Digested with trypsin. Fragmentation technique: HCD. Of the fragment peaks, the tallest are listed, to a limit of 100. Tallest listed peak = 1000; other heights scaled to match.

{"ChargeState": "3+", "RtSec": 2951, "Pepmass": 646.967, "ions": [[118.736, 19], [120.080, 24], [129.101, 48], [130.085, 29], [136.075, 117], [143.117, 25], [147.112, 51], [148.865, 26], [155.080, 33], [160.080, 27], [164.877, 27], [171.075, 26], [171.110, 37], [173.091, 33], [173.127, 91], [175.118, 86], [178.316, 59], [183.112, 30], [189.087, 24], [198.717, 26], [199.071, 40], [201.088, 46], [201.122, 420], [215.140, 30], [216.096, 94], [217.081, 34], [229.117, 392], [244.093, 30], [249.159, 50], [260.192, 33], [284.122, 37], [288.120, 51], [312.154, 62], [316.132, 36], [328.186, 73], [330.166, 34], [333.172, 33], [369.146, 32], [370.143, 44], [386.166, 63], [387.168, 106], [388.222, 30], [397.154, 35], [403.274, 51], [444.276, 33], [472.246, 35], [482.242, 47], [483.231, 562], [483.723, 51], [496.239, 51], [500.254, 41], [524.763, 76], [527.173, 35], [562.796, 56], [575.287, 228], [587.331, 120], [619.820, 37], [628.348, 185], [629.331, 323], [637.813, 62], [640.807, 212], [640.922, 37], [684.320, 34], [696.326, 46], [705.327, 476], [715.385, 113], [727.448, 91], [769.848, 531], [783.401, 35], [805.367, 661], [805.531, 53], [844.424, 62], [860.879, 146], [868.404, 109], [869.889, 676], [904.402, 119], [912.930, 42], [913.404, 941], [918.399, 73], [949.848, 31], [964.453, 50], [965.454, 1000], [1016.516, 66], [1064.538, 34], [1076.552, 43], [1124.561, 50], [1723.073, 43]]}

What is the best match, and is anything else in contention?
LSEAEEMTGSEAEMLRR
Match probability: 0.99

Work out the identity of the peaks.
175.12 y1, 524.76 y9²⁺, 575.29 y10²⁺, 640.81 y11²⁺, 705.33 y12²⁺, 769.85 y13²⁺, 805.37 y14²⁺, 869.89 y15²⁺, 913.40 y16²⁺, 201.12 b2, 330.17 b3, 696.33 y12-H2O²⁺, 860.88 y15-H2O²⁺, 904.40 y16-H2O²⁺, 183.11 b2-H2O, 312.15 b3-H2O, 173.13 a2, 173.09 EA-CO internal, 189.09 SE-CO internal, 199.07 SE-H2O internal, 201.09 EA internal, 217.08 SE internal, 288.12 SEA internal

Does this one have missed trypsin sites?
missed=1; after R16.

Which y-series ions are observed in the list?
y1, y9, y10, y11, y12, y13, y14, y15 and y16.

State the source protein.
MHYT domain signaling protein (Rt10032_c09g3935, A0A511KHS0, Rhodotorula toruloides), residues 506 to 522; number of other genes with the same peptide: 2.